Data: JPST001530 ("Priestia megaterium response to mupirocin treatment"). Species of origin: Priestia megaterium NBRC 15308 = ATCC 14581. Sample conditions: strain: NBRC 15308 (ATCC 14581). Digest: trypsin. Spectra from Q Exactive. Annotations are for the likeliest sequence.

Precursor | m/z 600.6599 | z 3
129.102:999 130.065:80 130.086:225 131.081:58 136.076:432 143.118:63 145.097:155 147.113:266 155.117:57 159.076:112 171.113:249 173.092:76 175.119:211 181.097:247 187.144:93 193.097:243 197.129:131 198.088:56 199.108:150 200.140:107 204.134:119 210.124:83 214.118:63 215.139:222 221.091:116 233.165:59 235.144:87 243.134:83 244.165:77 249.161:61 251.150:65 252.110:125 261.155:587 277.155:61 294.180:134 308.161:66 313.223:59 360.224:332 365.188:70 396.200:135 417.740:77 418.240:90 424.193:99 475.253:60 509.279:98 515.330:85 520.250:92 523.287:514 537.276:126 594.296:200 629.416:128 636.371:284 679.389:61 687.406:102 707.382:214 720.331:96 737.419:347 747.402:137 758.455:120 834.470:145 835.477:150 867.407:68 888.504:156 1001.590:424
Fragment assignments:
y1 +K: 147.113
y2 +G: 204.134
y3 +G: 261.155
y3(2+): 131.081
y4 +V: 360.224
y5 +Y: 523.287
y6 +I: 636.371
y7 +T: 737.419
y8 +P: 834.470
y8(2+): 417.740
b2 +TA: 173.092
b4 +NH: 424.193
b5 +L: 537.276
b6 +G: 594.296
b7 +I: 707.382
y1-H2O: 129.102
y1-NH3: 130.086
b5-NH3: 520.250
a2: 145.097
a4: 396.200
a5: 509.279
a7: 679.389
internal LG-CO: 143.118
internal TG: 159.076
internal LG: 171.113
internal TP-H2O: 181.097
internal IT-CO: 187.144
internal IT-H2O: 197.129
internal TP: 199.108
internal VGG: 214.118
internal IT: 215.139
internal IY-CO: 249.161
internal HL: 251.150
internal NH: 252.110
internal IY: 277.155
internal PTIY: 475.253
Imm-Y: 136.076
y8 isotope: 835.477
ID: TANHLGITGTPTIYVGGK (99%)
Monoisotopic mass: 1798.9577 Da
Precursor error: +0.1 ppm
Intensity explained: 71%
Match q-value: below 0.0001
Organism: Priestia megaterium
Precursor neutral mass: 1798.958 Da